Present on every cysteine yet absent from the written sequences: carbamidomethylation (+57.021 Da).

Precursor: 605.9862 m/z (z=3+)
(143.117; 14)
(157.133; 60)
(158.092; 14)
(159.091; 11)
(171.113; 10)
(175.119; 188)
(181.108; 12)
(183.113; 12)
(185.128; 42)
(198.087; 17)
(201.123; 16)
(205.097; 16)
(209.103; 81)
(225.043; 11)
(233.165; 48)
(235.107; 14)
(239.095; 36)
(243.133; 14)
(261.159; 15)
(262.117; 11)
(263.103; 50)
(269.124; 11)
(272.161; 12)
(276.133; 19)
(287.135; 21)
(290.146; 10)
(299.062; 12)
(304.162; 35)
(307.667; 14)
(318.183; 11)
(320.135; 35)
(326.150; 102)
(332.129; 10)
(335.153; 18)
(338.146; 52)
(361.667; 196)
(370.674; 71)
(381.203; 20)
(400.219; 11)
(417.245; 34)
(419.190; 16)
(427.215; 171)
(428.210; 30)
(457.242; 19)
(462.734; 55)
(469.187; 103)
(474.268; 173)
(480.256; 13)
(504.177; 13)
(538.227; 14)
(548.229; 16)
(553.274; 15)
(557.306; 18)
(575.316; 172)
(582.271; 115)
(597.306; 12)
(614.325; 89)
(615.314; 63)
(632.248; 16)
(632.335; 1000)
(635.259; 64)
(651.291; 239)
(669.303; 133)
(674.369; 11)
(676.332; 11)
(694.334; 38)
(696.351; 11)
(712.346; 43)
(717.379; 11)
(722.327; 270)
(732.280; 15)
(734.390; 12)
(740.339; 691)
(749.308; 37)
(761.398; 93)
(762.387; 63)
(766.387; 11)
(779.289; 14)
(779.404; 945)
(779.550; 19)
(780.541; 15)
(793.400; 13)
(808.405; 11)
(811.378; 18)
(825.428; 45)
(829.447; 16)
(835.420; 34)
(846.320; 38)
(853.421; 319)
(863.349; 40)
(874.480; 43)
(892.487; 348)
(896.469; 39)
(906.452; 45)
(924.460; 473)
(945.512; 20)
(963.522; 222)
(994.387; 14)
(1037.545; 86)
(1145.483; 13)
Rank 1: HAEMLSALALFGTGLER
Est. probability: 99%
Other candidates: nothing close
Modified residues: none | Theoretical neutral mass: 1814.9349 Da | Matched intensity: 90% | Bonds covered: 15 of 16 | From protein: Adenylosuccinate lyase (B9G79_09340, A0A1Z3N8F3) | Position in protein: 219-235 | Organism: Bdellovibrio bacteriovorus | Precursor neutral mass: 1814.937 Da | Order not fixed by the main ion series: H1-A2
Peak annotations:
m/z 175.119: y1+
m/z 304.162: y2+
m/z 417.245: y3+
m/z 474.268: y4+
m/z 575.316: y5+
m/z 632.335: y6+
m/z 779.404: y7+
m/z 892.487: y8+
m/z 963.522: y9+
m/z 209.103: b2+
m/z 338.146: b3+
m/z 469.187: b4+
m/z 582.271: b5+
m/z 669.303: b6+
m/z 335.153: b6++
m/z 740.339: b7+
m/z 370.674: b7++
m/z 853.421: b8+
m/z 427.215: b8++
m/z 924.460: b9+
m/z 462.734: b9++
m/z 1037.545: b10+
m/z 158.092: y1-NH3+
m/z 287.135: y2-NH3+
m/z 400.219: y3-NH3+
m/z 457.242: y4-NH3+
m/z 557.306: y5-H2O+
m/z 614.325: y6-H2O+
m/z 615.314: y6-NH3+
m/z 307.667: y6-H2O++
m/z 761.398: y7-H2O+
m/z 381.203: y7-H2O++
m/z 874.480: y8-H2O+
m/z 945.512: y9-H2O+
m/z 320.135: b3-H2O+
m/z 651.291: b6-H2O+
m/z 326.150: b6-H2O++
m/z 722.327: b7-H2O+
m/z 361.667: b7-H2O++
m/z 835.420: b8-H2O+
m/z 906.452: b9-H2O+
m/z 181.108: a2+
m/z 712.346: a7+
m/z 825.428: a8+
m/z 896.469: a9+
m/z 143.117: GL-CO internal
m/z 157.133: AL-CO internal
m/z 171.113: GL internal
m/z 183.113: LS-H2O internal
m/z 185.128: AL internal
m/z 201.123: LS internal
m/z 205.097: FG internal
m/z 233.165: LF-CO internal
m/z 243.133: LE internal
m/z 261.159: LF internal
m/z 272.161: LSA internal
m/z 318.183: LFG internal
m/z 332.129: AEM internal
Looks chimeric with: FDFQVGLFNNSEEDR (3+, m/z 606.28): b2+ 263.103, y2+ 290.146, y3+ 419.190, b4+ 538.227, y4+ 548.229, y5+ 635.259, y6+ 749.308, y7+ 863.349

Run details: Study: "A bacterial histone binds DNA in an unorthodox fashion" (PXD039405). The sample: organism: Bdellovibrio bacteriovorus; material: cells; extract: whole cell extract; method: Q Exactive, HCD, 120 min gradient. Proteins were subjected to digestion with trypsin. Which fragmentation method? HCD.